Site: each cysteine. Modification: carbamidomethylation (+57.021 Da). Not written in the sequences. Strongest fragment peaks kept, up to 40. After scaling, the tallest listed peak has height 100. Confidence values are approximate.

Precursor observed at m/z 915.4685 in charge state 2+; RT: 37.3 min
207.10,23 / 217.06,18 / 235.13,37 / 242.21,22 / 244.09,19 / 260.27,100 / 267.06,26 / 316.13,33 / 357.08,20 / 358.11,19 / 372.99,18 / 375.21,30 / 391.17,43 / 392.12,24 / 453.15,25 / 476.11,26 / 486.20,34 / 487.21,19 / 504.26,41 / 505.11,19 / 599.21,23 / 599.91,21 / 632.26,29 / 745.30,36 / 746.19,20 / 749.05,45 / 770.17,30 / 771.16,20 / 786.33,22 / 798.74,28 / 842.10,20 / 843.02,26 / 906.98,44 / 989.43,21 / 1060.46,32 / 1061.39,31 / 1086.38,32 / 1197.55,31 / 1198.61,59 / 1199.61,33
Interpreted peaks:
m/z 260.27: y2 +LK
m/z 375.21: y3 +D
m/z 632.26: y5 +KE
m/z 745.30: y6 +L
m/z 989.43: y8 +ED
m/z 1060.46: y9 +A
m/z 1197.55: y10 +H
m/z 599.21: y10^2
m/z 749.05: y13^2 +GIE
m/z 798.74: y14^2 +V
m/z 842.10: y15^2 +S
m/z 235.13: b2 +FS
m/z 391.17: b4 +VG
m/z 1198.61: b11
m/z 242.21: y2-18
m/z 217.06: b2-18
m/z 316.13: b3-18
m/z 207.10: a2
m/z 504.26: y4 or b5
m/z 746.19: y6 iso1
m/z 1199.61: b11 iso1
Interpretation: FSVGIEHAEDLKEDLK 99%
Chemical formula: C81H128N20O28
Error: +1.0 ppm
Matched intensity: 61%
Bond coverage: 11 of 15
Species: Bacillus subtilis
Measured neutral mass: 1828.922 Da
Order not shown by the fragments: I5-E6, E9-D10, K12-E13, L15-K16

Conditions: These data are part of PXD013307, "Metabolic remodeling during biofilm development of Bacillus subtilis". The sample material stems from Bacillus subtilis subsp. subtilis NCIB 3610 = ATCC 6051 = DSM 10. The protease here was trypsin. Tandem mass spectra were obtained by HCD. Expect fragment mass errors of up to 0.5 m/z.